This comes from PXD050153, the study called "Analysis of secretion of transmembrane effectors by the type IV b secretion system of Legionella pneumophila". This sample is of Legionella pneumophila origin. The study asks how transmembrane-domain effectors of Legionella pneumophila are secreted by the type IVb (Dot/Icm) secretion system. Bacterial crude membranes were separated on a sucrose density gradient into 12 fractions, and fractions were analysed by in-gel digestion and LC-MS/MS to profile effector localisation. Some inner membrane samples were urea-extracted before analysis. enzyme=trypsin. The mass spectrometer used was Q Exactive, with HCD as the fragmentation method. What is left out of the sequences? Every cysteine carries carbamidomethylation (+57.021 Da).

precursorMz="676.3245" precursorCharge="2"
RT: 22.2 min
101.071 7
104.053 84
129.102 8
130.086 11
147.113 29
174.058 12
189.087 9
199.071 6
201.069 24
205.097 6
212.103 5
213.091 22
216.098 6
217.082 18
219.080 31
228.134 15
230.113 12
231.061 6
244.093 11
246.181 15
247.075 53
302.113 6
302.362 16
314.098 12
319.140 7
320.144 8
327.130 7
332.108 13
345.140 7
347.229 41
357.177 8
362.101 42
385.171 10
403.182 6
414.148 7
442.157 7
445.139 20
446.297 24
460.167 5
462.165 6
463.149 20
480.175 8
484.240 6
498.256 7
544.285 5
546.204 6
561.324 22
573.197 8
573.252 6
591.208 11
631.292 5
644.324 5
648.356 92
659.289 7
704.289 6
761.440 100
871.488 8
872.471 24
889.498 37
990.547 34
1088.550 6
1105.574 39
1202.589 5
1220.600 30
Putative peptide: MDDTQLSDVTVK (prob. 99%)
PTMs: none
Elemental formula: C55H94N14O23S
Cleavages seen: 11 of 11
Precursor neutral mass: 1350.634 Da
Residues whose order the peaks leave open: none
Identified fragments: 147.113 [y(1)], 246.181 [y(2)], 347.229 [y(3)], 446.297 [y(4)], 561.324 [y(5)], 648.356 [y(6)], 761.440 [y(7)], 889.498 [y(8)], 990.547 [y(9)], 1105.574 [y(10)], 1220.600 [y(11)], 247.075 [b(2)], 362.101 [b(3)], 463.149 [b(4)], 591.208 [b(5)], 704.289 [b(6)], 129.102 [y(1)-H2O], 130.086 [y(1)-NH3], 871.488 [y(8)-H2O], 872.471 [y(8)-NH3], 1088.550 [y(10)-NH3], 544.285 [y(10)-H2O^2], 1202.589 [y(11)-H2O], 445.139 [b(4)-H2O], 573.197 [b(5)-H2O], 219.080 [a(2)], 189.087 [int. DT-CO], 199.071 [int. DT-H2O], 212.103 [int. TQ-H2O], 217.082 [int. DT], 230.113 [int. TQ], 231.061 [int. DD], 314.098 [int. DDT-H2O], 327.130 [int. DTQ-H2O], 332.108 [int. DDT], 345.140 [int. DTQ], 403.182 [int. SDVT], 460.167 [int. DDTQ], 101.071 [immonium Q], 104.053 [immonium M]